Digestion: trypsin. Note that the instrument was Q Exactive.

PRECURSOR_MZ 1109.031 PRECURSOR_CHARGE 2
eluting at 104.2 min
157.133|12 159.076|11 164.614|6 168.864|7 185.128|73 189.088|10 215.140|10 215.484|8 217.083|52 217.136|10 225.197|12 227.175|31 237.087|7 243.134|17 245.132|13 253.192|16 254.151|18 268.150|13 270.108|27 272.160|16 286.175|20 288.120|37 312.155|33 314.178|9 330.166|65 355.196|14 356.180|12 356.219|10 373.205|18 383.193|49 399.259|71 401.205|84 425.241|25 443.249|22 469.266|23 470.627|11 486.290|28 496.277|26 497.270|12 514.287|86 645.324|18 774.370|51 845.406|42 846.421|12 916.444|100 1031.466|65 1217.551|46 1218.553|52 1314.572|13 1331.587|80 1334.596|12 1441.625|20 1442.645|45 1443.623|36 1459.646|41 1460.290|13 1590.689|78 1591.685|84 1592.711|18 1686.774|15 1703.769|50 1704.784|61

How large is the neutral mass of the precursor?
A neutral mass of 2216.047 Da follows from (m/z − 1.00728) × 2.

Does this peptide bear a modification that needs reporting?
Yep: a heavy SILAC label on R19.

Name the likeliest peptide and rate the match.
{"LASEILMQNWDAAMEDLTR[Label:13C(6)15N(4)]": "99%"}

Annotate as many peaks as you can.
157.133 a2; 159.076 internal AS; 185.128 b2; 189.088 internal SE-CO; 215.140 internal LT; 217.083 internal SE; 217.136 internal LM-CO; 227.175 internal IL; 243.134 internal EI; 245.132 internal LM; 254.151 b3-H2O; 270.108 internal ASE-H2O; 272.160 b3; 286.175 y2; 288.120 internal ASE; 312.155 internal SEI-H2O; 330.166 internal SEI; 356.219 internal EIL; 373.205 a4; 383.193 b4-H2O; 399.259 y3; 401.205 b4; 443.249 internal SEIL; 486.290 a5; 496.277 b5-H2O; 514.287 b5; 774.370 y6; 845.406 y7; 916.444 y8; 1031.466 y9; 1217.551 y10; 1218.553 y10 13C; 1314.572 y11-NH3; 1331.587 y11; 1441.625 y12-H2O; 1459.646 y12; 1590.689 y13; 1591.685 y13 13C; 1703.769 b15; 1704.784 b15 13C

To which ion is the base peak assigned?
For m/z 916.444, the assignment is y8: the last 8 residues (AAMEDLTR), charge 1+.

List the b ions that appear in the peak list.
b2, b3, b4, b5 and b15.